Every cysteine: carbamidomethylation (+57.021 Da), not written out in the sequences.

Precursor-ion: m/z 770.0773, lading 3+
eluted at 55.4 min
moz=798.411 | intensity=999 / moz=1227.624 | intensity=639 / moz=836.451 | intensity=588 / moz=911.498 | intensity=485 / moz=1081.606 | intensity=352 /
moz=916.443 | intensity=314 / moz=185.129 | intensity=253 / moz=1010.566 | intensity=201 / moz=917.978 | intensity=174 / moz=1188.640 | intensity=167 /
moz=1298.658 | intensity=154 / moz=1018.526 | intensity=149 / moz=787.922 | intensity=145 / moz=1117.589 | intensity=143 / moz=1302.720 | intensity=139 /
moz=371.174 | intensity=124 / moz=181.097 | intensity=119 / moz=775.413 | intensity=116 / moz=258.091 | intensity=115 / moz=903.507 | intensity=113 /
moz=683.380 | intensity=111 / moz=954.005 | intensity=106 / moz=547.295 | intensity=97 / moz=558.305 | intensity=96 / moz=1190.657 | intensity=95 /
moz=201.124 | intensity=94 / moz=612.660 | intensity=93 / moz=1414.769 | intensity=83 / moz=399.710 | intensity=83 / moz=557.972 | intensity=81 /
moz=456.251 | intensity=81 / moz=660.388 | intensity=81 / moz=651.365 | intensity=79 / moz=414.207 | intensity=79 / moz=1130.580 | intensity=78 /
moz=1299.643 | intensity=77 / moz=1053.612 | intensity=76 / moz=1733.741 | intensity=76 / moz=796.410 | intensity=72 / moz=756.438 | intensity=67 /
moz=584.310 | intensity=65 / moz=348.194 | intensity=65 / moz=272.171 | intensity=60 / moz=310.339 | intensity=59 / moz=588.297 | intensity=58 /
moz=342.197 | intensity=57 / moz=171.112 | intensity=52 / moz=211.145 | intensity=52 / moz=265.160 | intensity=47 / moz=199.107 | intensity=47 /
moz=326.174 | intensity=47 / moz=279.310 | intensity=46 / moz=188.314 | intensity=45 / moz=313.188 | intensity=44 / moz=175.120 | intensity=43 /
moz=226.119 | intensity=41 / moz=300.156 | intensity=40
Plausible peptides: {"RAADLGVDIVAPTLFGYTEATK": "90%"}
Modified residues: none | Elemental formula: C104H166N26O33 | Calculated mass: 2307.2111 Da | Precursor mass error: -0.4 ppm | Intensity explained: 50% | Bond coverage: 9 of 21 | Taxon: Anaerostipes caccae | Precursor neutral mass: 2307.210 Da | Order not shown by the fragments: R1-D4, L5-G6, T13-L14, F15-K22
Fragment assignments:
171.112,internal LG
181.097,internal PT-H2O
199.107,internal PT
300.156,internal ADL
342.197,b7++
399.710,b8++
414.207,b4
456.251,b9++
584.310,b6
683.380,b7
798.411,b8
911.498,b9
916.443,y8
1010.566,b10
1053.612,a11
1081.606,b11
1130.580,y10
1227.624,y11
1298.658,y12

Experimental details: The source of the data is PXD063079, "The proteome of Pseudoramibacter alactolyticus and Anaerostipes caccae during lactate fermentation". The study's record names Anaerostipes caccae and Pseudoramibacter alactolyticus. Sample details: material: cells; time: mid-exponential phase. Digested with trypsin. For these measurements the instrument was Q Exactive and fragmentation was done by HCD.